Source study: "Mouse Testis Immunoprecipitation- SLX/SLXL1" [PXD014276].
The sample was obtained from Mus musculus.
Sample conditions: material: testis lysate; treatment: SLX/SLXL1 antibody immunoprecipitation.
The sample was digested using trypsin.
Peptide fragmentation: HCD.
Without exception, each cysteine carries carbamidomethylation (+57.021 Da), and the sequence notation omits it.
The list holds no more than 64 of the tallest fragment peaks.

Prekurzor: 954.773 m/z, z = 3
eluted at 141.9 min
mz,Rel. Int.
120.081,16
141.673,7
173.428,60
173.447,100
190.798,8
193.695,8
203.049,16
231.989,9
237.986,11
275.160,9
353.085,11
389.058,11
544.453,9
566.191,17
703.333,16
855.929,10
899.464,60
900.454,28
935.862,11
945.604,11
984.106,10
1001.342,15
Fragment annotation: 703.33 -> y6, 899.46 -> y8 +PV, 203.05 -> b1 +(ac)-C, 566.19 -> b4 +SEF, 120.08 -> imm F
Rank 1: (ac)-CSEFLSELHWEDGFAIPVANQENK
How sure: possible
Runners-up: none close
Neutral mass: 2861.297 Da